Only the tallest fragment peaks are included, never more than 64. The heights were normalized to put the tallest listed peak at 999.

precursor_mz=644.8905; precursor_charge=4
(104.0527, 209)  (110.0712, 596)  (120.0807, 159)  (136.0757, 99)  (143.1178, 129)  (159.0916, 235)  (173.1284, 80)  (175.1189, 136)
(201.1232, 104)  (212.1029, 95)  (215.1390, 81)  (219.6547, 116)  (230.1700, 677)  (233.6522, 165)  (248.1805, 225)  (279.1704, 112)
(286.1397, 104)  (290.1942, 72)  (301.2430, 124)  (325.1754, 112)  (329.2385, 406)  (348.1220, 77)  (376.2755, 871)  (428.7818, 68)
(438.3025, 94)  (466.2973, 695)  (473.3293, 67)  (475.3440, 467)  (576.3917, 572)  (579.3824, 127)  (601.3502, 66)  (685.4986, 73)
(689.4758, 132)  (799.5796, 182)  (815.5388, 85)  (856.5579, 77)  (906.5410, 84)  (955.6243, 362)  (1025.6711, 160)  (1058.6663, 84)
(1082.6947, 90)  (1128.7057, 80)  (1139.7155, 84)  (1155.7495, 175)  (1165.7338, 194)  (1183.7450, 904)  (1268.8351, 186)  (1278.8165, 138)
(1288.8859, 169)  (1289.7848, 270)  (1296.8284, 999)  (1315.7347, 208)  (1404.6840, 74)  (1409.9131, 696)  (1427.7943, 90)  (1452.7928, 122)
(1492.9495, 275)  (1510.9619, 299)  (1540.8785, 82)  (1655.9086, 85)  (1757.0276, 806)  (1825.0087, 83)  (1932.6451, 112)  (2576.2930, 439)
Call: (tmt)-VK(tmt)IPEGTILTMDMLTVK(tmt) - 99%
PTMs: a TMT 6/10/11-plex tag on the N-terminus, a TMT 6/10/11-plex tag on K2 and a TMT 6/10/11-plex tag on K17
Formula: C108[13C]12H209N22[15N]3O31S2
Precursor error: +1.1 ppm
Bonds covered: 13 of 16
Taxon: Homo sapiens
Residues the ladder does not order: K2-I3, P4-E5, M11-D12
Fragment assignments:
(104.0527, 209) [M immonium]  (110.0712, 596) [?]  (120.0807, 159) [?]  (136.0757, 99) [?]  (143.1178, 129) [?]  (159.0916, 235) [?]  (173.1284, 80) [TV-CO internal]  (175.1189, 136) [?]
(201.1232, 104) [TV internal]  (212.1029, 95) [?]  (215.1390, 81) [TI internal]  (219.6547, 116) [?]  (230.1700, 677) [whole tag]  (233.6522, 165) [?]  (248.1805, 225) [?]  (279.1704, 112) [?]
(286.1397, 104) [?]  (290.1942, 72) [?]  (301.2430, 124) [a1]  (325.1754, 112) [?]  (329.2385, 406) [b1]  (348.1220, 77) [TMD internal]  (376.2755, 871) [y1]  (428.7818, 68) [?]
(438.3025, 94) [?]  (466.2973, 695) [?]  (473.3293, 67) [?]  (475.3440, 467) [y2]  (576.3917, 572) [y3]  (579.3824, 127) [?]  (601.3502, 66) [?]  (685.4986, 73) [?]
(689.4758, 132) [y4]  (799.5796, 182) [b3]  (815.5388, 85) [?]  (856.5579, 77) [?]  (906.5410, 84) [?]  (955.6243, 362) [?]  (1025.6711, 160) [b5]  (1058.6663, 84) [?]
(1082.6947, 90) [b6]  (1128.7057, 80) [?]  (1139.7155, 84) [?]  (1155.7495, 175) [a7]  (1165.7338, 194) [b7-H2O]  (1183.7450, 904) [b7]  (1268.8351, 186) [a8]  (1278.8165, 138) [b8-H2O]
(1288.8859, 169) [?]  (1289.7848, 270) [?]  (1296.8284, 999) [b8]  (1315.7347, 208) [?]  (1404.6840, 74) [?]  (1409.9131, 696) [b9]  (1427.7943, 90) [?]  (1452.7928, 122) [?]
(1492.9495, 275) [b10-H2O]  (1510.9619, 299) [b10]  (1540.8785, 82) [?]  (1655.9086, 85) [?]  (1757.0276, 806) [b12]  (1825.0087, 83) [?]  (1932.6451, 112) [?]  (2576.2930, 439) [?]

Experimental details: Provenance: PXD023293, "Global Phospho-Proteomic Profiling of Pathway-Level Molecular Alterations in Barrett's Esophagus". The sample material stems from Homo sapiens. Experimental condition: material: esophageal biopsy; multiplexed: Barrett's esophagus, paired adjacent normal and non-Barrett's control biopsies. Cleaved with trypsin. The data come from Q Exactive HF-X. Fragments with a clear isotope pattern were recalculated as singly charged ions.